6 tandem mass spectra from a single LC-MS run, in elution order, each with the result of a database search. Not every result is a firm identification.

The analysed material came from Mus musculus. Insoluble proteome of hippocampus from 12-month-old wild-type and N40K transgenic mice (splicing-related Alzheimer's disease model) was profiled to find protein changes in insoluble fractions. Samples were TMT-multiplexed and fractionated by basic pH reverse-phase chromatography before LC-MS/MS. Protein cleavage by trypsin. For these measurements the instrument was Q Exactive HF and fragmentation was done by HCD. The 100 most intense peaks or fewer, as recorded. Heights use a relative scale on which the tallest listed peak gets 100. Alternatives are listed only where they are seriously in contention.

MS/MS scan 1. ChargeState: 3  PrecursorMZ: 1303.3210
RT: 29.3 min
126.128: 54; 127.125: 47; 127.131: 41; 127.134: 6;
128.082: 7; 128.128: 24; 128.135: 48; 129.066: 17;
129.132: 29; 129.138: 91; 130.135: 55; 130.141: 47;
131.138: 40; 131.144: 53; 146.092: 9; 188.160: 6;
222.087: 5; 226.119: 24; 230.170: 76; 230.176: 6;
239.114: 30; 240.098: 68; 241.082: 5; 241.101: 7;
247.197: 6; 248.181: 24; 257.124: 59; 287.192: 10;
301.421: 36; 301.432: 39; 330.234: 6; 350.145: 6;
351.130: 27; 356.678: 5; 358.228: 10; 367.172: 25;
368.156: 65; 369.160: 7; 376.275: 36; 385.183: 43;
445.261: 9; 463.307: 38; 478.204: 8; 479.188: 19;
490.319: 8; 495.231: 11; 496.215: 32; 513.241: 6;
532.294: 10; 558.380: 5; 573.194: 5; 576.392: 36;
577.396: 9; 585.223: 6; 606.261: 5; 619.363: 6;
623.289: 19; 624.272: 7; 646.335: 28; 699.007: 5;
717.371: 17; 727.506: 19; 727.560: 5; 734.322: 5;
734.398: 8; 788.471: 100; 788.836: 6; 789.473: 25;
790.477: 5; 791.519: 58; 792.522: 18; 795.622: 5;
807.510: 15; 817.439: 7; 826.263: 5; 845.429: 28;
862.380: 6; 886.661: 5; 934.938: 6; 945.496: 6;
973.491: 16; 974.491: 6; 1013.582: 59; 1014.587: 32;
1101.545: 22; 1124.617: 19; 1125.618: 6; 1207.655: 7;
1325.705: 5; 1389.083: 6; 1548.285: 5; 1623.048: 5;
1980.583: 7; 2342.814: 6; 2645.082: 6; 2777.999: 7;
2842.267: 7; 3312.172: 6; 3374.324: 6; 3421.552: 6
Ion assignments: reporter ion at 126.128; reporter ion at 127.125; reporter ion at 127.131; reporter ion at 127.134; reporter ion at 128.128; reporter ion at 128.135; reporter ion at 129.132; reporter ion at 129.138; reporter ion at 130.135; reporter ion at 130.141; reporter ion at 131.138; reporter ion at 131.144; tag ion at 230.170; b1 at 287.192; y1 at 376.275; internal-QQQ at 385.183; b3 at 445.261; y2 at 463.307; internal-QQQQ at 513.241; b4 at 532.294; y3-H2O at 558.380; y3 at 576.392; y3 iso1 at 577.396; b5 at 646.335; b6 at 717.371; y5 at 788.471; y5 iso1 at 789.473; y5 iso2 at 790.477; a7 at 817.439; b7 at 845.429; a8 at 945.496; b8 at 973.491; b8 iso1 at 974.491; y7 at 1013.582; y7 iso1 at 1014.587; b9 at 1101.545; y8-NH3 at 1124.617; y8-NH3 iso1 at 1125.618
Putative peptide: (tmt)-GSASNAQQQQQQQQQQQQQQQQQPQPDLSK(tmt) via the M+1 peak, 60%

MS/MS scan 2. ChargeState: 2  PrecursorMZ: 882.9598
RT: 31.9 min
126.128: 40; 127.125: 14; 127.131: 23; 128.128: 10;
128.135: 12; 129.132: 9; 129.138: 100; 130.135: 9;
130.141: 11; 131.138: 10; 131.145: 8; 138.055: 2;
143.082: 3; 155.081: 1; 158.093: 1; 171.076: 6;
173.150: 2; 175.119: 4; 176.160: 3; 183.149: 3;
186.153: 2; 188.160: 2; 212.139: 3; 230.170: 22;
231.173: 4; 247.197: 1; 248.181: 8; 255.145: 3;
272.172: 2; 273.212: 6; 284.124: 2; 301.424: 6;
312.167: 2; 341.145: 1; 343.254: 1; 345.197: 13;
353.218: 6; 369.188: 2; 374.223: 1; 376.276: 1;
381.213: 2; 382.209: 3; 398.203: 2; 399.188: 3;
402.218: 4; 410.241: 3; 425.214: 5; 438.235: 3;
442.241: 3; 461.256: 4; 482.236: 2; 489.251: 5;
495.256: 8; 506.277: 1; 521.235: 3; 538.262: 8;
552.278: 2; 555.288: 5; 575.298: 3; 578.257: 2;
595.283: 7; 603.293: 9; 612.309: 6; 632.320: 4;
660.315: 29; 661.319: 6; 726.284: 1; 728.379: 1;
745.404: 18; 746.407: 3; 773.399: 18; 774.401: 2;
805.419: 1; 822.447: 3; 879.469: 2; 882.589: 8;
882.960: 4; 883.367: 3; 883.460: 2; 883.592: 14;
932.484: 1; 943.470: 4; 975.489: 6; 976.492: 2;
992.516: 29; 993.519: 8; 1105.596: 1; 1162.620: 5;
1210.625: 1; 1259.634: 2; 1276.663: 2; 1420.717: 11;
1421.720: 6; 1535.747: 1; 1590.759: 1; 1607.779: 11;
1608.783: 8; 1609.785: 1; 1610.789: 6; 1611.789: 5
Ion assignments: reporter ion at 126.128; reporter ion at 127.125; reporter ion at 127.131; reporter ion at 128.128; reporter ion at 128.135; reporter ion at 129.132; reporter ion at 129.138; reporter ion at 130.135; reporter ion at 130.141; reporter ion at 131.138; reporter ion at 131.145; internal-P(ox)G-CO at 143.082; internal-GP at 155.081; y1-NH3 at 158.093; internal-P(ox)G at 171.076; y1 at 175.119; tag ion at 230.170; tag ion iso1 at 231.173; y2-NH3 at 255.145; y2 at 272.172; internal-GP(ox)P(ox) at 284.124; y3-NH3 at 312.167; internal-GP(ox)P(ox)G at 341.145; b1 at 345.197; a2 at 374.223; internal-IP(ox)GP at 381.213; internal-NGIP(ox) at 398.203; b2 at 402.218; y4-NH3 at 425.214; internal-P(ox)GPIG at 438.235; y4 at 442.241; a3 at 461.256; b3 at 489.251; y5-NH3 at 538.262; y5 at 555.288; a4 at 575.298; y6-NH3 at 595.283; b4 at 603.293; y6 at 612.309; a5 at 632.320; b5 at 660.315; b5 iso1 at 661.319; a6 at 745.404; a6 iso1 at 746.407; b6 at 773.399; b6 iso1 at 774.401; y8-NH3 at 805.419; y8 at 822.447; y9 at 879.469; precursor 2+ at 882.960; precursor 2+ iso1 at 883.460; b8 at 943.470; y10-NH3 at 975.489; y10-NH3 iso1 at 976.492; y10 at 992.516; y10 iso1 at 993.519; y11 at 1105.596; y12 at 1162.620; b11 at 1210.625; y13-NH3 at 1259.634; y13 at 1276.663; y15 at 1420.717; y15 iso1 at 1421.720
Putative peptide: (tmt)-DGSNGIP(ox)GPIGP(ox)P(ox)GPR, 75%

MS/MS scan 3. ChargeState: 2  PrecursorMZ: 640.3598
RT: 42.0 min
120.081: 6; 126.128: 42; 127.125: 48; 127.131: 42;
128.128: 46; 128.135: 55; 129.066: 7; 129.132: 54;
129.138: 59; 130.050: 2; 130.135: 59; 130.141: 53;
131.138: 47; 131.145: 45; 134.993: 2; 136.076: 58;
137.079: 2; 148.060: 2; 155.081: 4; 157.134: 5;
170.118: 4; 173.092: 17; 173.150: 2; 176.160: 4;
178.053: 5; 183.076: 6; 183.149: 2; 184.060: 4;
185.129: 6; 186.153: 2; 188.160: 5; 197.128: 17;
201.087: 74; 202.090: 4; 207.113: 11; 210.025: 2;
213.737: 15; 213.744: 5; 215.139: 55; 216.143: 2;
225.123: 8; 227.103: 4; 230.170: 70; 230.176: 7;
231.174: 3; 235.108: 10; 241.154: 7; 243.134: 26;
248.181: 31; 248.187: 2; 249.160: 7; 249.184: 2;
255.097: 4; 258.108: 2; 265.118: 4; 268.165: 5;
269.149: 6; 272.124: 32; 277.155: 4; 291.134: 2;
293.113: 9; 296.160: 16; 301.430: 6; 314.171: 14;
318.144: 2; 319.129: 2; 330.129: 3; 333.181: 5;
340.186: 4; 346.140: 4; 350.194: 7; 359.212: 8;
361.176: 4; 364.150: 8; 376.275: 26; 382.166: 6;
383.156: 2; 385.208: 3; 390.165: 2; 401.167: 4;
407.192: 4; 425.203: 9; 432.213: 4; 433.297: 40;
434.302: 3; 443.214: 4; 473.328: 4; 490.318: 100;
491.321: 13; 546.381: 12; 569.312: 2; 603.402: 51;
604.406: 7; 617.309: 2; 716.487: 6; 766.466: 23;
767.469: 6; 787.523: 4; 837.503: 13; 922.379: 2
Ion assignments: reporter ion at 126.128; reporter ion at 127.125; reporter ion at 127.131; reporter ion at 128.128; reporter ion at 128.135; reporter ion at 129.132; reporter ion at 129.138; reporter ion at 130.135; reporter ion at 130.141; reporter ion at 131.138; reporter ion at 131.145; imm. Y at 136.076; imm. Y iso1 at 137.079; internal-IA-CO at 157.134; internal-AE-CO at 173.092; internal-AE-H2O at 183.076; internal-IA at 185.129; internal-AE at 201.087; internal-AE iso1 at 202.090; internal-AY-CO at 207.113; a2 at 215.139; a2 iso1 at 216.143; b2-H2O at 225.123; tag ion at 230.170; tag ion iso1 at 231.174; internal-AY at 235.108; b2 at 243.134; internal-YL-CO at 249.160; internal-AEA at 272.124; internal-YL at 277.155; b3-H2O at 296.160; b3 at 314.171; internal-EAY-H2O at 346.140; internal-EAY at 364.150; y1 at 376.275; internal-IAEA at 385.208; b4-H2O at 425.203; y2 at 433.297; y2 iso1 at 434.302; b4 at 443.214; y3 at 490.318; y3 iso1 at 491.321; y4 at 603.402; y4 iso1 at 604.406; y5 at 766.466; y5 iso1 at 767.469; y6 at 837.503
Putative peptide: EIAEAYLGGK(tmt), 99%
Modifications: a TMT 6/10/11-plex tag on K10
Elemental formula: C55[13C]4H95N12[15N]O18
Residues the ladder does not order: E1-I2

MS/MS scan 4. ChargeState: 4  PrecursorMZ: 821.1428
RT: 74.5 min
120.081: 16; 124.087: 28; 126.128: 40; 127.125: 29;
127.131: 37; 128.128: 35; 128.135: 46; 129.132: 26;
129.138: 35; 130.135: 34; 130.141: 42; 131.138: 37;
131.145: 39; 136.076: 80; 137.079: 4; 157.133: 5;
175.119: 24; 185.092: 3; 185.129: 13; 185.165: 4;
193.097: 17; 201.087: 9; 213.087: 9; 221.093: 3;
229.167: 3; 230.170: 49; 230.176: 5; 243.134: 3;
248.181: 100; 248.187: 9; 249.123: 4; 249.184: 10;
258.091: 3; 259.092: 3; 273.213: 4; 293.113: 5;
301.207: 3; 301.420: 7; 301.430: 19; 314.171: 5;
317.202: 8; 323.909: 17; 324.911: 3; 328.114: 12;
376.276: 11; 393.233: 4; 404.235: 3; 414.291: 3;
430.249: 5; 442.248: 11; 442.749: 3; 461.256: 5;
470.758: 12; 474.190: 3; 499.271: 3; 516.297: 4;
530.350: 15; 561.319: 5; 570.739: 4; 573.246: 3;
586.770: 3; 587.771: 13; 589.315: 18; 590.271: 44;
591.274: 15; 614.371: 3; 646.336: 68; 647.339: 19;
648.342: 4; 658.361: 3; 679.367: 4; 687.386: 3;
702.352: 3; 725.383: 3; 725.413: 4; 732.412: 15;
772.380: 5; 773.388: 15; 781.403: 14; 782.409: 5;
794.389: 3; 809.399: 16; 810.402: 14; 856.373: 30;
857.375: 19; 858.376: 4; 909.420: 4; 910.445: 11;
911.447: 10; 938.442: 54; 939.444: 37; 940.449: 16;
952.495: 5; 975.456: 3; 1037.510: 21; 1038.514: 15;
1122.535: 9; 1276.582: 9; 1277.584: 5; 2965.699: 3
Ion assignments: imm. F at 120.081; reporter ion at 126.128; reporter ion at 127.125; reporter ion at 127.131; reporter ion at 128.128; reporter ion at 128.135; reporter ion at 129.132; reporter ion at 129.138; reporter ion at 130.135; reporter ion at 130.141; reporter ion at 131.138; reporter ion at 131.145; imm. Y at 136.076; imm. Y iso1 at 137.079; y1 at 175.119; tag ion at 230.170; b1 at 317.202; internal-PDD at 328.114; b2 at 404.235; b3 at 461.256; a4 at 561.319; b4 at 589.315; b5 at 646.336; b5 iso1 at 647.339; b5 iso2 at 648.342; y6-H2O at 702.352; a6 at 781.403; a6 iso1 at 782.409; b6 at 809.399; b6 iso1 at 810.402; a7 at 910.445; a7 iso1 at 911.447; b7 at 938.442; b7 iso1 at 939.444; b7 iso2 at 940.449; b8 at 1037.510; b8 iso1 at 1038.514
Putative peptide: (tmt)-SSGQGYEVIPDDFDAASLDHEPC(cam)ASRAR via the M+2 peak, 90%
Modifications: a TMT 6/10/11-plex tag on the N-terminus and carbamidomethylation on C23
Elemental formula: C135[13C]4H212N39[15N]O50S
Protein match: Frmpd3 (Frmpd3, A0A3G0YW97)
Protein positions: 571-598
Residues the ladder does not order: I9-A27

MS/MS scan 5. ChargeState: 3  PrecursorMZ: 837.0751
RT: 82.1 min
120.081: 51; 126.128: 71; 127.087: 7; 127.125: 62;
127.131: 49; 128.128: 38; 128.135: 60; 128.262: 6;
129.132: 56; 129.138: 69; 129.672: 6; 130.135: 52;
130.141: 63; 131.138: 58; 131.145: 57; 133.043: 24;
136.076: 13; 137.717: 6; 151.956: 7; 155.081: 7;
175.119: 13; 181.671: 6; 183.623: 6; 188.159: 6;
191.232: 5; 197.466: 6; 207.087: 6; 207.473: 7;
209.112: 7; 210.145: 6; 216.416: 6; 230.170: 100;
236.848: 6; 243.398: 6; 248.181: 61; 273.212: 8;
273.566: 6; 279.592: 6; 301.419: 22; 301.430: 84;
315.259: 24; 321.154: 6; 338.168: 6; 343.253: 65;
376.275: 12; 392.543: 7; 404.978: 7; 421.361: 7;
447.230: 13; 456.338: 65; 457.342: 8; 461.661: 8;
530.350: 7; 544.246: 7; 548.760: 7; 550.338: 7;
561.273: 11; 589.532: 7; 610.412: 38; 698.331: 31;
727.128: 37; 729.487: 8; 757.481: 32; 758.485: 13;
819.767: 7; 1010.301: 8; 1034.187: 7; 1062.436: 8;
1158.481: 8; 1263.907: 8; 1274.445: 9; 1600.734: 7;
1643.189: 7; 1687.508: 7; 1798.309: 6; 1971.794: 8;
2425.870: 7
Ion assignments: imm. F at 120.081; reporter ion at 126.128; reporter ion at 127.125; reporter ion at 127.131; reporter ion at 128.128; reporter ion at 128.135; reporter ion at 129.132; reporter ion at 129.138; reporter ion at 130.135; reporter ion at 130.141; reporter ion at 131.138; reporter ion at 131.145; imm. C(cam) at 133.043; y1 at 175.119; tag ion at 230.170; a1 at 315.259; b1 at 343.253; y5 at 447.230; b2 at 456.338; b2 iso1 at 457.342; y6-NH3 at 544.246; y6 at 561.273; b4 at 610.412; y7 at 698.331; a5 at 729.487; b5 at 757.481; b5 iso1 at 758.485
Putative peptide: (tmt)-IIPGFMC(cam)Q(deam)GGDFTRHNGTGGR via the M+1 peak, 65%; alternatively (tmt)-IIPGFMC(cam)QGGDFTRHNGTGGR via the M+2 peak, 20%
A deamidated peptide is hard to tell from a heavier isotope of the unmodified one.
Protein match: Peptidyl-prolyl cis-trans isomerase A (Ppia, P17742)
Protein positions: 56-76

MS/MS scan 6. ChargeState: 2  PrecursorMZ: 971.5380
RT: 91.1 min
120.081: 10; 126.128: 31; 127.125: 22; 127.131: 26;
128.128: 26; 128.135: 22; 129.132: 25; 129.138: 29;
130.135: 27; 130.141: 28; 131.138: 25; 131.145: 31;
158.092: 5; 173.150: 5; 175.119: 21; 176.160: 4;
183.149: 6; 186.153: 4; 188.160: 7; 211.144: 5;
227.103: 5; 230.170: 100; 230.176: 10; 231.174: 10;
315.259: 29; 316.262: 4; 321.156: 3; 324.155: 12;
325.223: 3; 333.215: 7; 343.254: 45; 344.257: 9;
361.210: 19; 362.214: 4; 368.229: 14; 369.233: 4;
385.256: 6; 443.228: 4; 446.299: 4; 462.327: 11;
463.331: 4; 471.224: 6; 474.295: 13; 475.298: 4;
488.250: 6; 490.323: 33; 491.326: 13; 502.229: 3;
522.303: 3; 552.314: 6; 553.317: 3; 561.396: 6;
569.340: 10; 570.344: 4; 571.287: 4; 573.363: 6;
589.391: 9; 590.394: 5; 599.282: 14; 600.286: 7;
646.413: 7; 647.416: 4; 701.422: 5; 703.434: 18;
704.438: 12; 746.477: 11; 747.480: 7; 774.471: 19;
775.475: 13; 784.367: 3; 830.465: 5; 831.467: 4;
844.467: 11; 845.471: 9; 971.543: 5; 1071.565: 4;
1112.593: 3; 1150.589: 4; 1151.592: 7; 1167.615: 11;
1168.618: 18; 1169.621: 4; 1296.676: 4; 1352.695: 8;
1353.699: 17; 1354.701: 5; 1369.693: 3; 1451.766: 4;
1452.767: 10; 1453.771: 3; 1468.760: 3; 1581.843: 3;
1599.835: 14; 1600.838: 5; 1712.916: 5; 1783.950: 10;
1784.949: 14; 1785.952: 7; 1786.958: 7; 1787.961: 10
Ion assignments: imm. F at 120.081; reporter ion at 126.128; reporter ion at 127.125; reporter ion at 127.131; reporter ion at 128.128; reporter ion at 128.135; reporter ion at 129.132; reporter ion at 129.138; reporter ion at 130.135; reporter ion at 130.141; reporter ion at 131.138; reporter ion at 131.145; y1-NH3 at 158.092; y1 at 175.119; internal-PL-CO at 183.149; internal-PL at 211.144; internal-PE at 227.103; tag ion at 230.170; tag ion iso1 at 231.174; a1 at 315.259; a1 iso1 at 316.262; internal-PPE at 324.155; b1 at 343.254; b1 iso1 at 344.257; y3-NH3 at 368.229; y3-NH3 iso1 at 369.233; y3 at 385.256; a2 at 462.327; a2 iso1 at 463.331; internal-PPEF at 471.224; b2 at 490.323; b2 iso1 at 491.326; internal-PEFQ at 502.229; y5-NH3 at 552.314; y5-NH3 iso1 at 553.317; a3 at 561.396; y5 at 569.340; y5 iso1 at 570.344; b3 at 589.391; b3 iso1 at 590.394; internal-PPEFQ at 599.282; internal-PPEFQ iso1 at 600.286; b4 at 646.413; b4 iso1 at 647.416; b5 at 703.434; b5 iso1 at 704.438; a6 at 746.477; a6 iso1 at 747.480; b6 at 774.471; b6 iso1 at 775.475; y7 at 844.467; y7 iso1 at 845.471; y10-NH3 at 1150.589; y10-NH3 iso1 at 1151.592; y10 at 1167.615; y10 iso1 at 1168.618; y10 iso2 at 1169.621; y13 at 1352.695; y13 iso1 at 1353.699; y13 iso2 at 1354.701; y14 at 1451.766; b12-NH3 at 1452.767; b12-NH3 iso1 at 1453.771
Putative peptide: (tmt)-LFVGGAPPEFQPSPLR via the M+1 peak, 85%
Modifications: a TMT 6/10/11-plex tag on the N-terminus
Elemental formula: C89[13C]4H142N21[15N]O23
Protein match: Laminin subunit alpha-2 (Lama2, Q60675)
Protein positions: 2656-2671
Residues the ladder does not order: P7-E9, F10-Q11, P12-S13, P14-L15